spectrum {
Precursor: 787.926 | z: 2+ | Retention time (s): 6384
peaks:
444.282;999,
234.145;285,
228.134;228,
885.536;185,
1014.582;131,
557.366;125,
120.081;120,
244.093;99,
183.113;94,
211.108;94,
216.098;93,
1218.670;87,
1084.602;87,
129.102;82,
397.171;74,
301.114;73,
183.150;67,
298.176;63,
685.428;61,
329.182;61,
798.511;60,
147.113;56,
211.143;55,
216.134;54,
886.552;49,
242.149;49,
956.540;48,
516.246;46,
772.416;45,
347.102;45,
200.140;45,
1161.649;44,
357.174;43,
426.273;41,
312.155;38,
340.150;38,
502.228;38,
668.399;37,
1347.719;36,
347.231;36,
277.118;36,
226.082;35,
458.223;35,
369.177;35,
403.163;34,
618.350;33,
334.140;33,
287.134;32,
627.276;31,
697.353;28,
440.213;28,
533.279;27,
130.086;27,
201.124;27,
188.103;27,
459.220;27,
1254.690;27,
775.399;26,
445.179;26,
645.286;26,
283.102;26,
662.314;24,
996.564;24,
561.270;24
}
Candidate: LNEGFESLQIPISK
How sure: confident, 99%
Modifications: none; Molecular formula: C71H115N17O23; Calculated monoisotopic mass: 1573.8352 Da; Explained intensity: 82%; Backbone bonds with an ion: 12 of 13; Taxon: Helicobacter cinaedi; Measured neutral mass: 1573.837 Da
Matched peaks: 444.28 -> y4; 234.15 -> y2; 228.13 -> b2; 885.54 -> y8; 1014.58 -> y9; 557.37 -> y5; 120.08 -> Imm-F; 244.09 -> internal NE; 183.11 -> internal SL-18; 211.11 -> b2-17; 216.10 -> internal NE-28; 1218.67 -> y11; 129.10 -> y1-18; 397.17 -> b4-17; 301.11 -> internal NEG; 183.15 -> internal IP-28; 298.18 -> internal PIS; 685.43 -> y6; 329.18 -> a3; 798.51 -> y7; 147.11 -> y1; 211.14 -> internal IP; 216.13 -> y2-18; 242.15 -> internal LQ; 200.14 -> a2; 1161.65 -> y10; 357.17 -> b3; 426.27 -> y4-18; 340.15 -> b3-17; 668.40 -> y6-17; 1347.72 -> y12; 347.23 -> y3; 277.12 -> internal FE; 226.08 -> internal NE-18; 458.22 -> internal ESLQ; 334.14 -> internal EGF; 130.09 -> y1-17; 201.12 -> internal SL; 283.10 -> internal NEG-18; 996.56 -> y9-18; 561.27 -> b5

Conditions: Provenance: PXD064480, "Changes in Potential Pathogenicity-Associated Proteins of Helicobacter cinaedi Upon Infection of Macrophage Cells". Species of origin: Helicobacter cinaedi CCUG 18818 = ATCC BAA-847. The sample: strain: ATCC BAA-847. The proteins had been digested by trypsin. Instrument = Q Exactive HF.